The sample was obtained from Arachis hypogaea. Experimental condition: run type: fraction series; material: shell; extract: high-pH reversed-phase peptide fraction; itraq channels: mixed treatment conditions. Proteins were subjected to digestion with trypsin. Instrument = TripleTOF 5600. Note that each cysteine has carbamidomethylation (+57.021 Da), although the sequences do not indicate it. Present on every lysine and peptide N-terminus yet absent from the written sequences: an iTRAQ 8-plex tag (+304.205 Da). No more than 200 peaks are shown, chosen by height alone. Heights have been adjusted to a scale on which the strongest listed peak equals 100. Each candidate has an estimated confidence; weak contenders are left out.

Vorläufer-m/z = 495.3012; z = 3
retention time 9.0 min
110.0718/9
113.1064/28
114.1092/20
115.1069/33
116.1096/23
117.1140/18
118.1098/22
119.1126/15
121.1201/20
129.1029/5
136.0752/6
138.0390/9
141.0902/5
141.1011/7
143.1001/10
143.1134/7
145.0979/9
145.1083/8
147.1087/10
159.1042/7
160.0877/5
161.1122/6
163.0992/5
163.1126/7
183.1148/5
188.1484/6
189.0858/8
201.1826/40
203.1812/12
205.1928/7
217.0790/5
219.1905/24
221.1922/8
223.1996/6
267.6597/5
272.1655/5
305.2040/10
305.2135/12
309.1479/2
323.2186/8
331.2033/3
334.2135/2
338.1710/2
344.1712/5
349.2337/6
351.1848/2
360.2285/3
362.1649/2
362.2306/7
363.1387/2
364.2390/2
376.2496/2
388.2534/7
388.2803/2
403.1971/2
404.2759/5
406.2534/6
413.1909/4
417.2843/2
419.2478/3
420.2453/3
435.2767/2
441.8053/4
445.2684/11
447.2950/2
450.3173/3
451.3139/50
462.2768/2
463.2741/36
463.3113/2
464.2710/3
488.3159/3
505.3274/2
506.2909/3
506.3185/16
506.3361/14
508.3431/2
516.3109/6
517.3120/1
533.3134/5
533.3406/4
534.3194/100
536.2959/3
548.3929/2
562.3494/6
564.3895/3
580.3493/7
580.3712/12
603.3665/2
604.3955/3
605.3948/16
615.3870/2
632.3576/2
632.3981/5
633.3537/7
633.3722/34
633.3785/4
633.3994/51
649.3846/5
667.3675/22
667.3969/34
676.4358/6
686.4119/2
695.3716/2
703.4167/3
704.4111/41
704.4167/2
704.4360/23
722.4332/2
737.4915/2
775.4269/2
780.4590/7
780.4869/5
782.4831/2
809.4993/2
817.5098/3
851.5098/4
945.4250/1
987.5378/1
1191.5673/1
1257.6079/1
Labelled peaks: 451.3139 y1 +K | 580.3712 y2 +E | 667.3969 y3 +S | 780.4869 y4 +I | 851.5098 y5 +A | 406.2534 b1 +T | 463.2741 b2 +G | 534.3194 b3 +A | 633.3785 b4 +V | 704.4360 b5 +A | 817.5098 b6 +I | 562.3494 y2-H2O | 649.3846 y3-H2O | 445.2684 b2-H2O | 516.3109 b3-H2O | 615.3870 b4-H2O | 686.4119 b5-H2O | 506.3185 a3 | 605.3948 a4 | 305.2135 intact tag | 113.1064 reporter ion | 114.1092 reporter ion | 115.1069 reporter ion | 116.1096 reporter ion | 117.1140 reporter ion | 118.1098 reporter ion | 119.1126 reporter ion | 121.1201 reporter ion | 517.3120 b3-H2O iso1
Hits:
1. TGAVAISEK [very high]
Precursor error: -3.3 ppm | Bonds covered: 8 of 8 | Order not shown by the fragments: none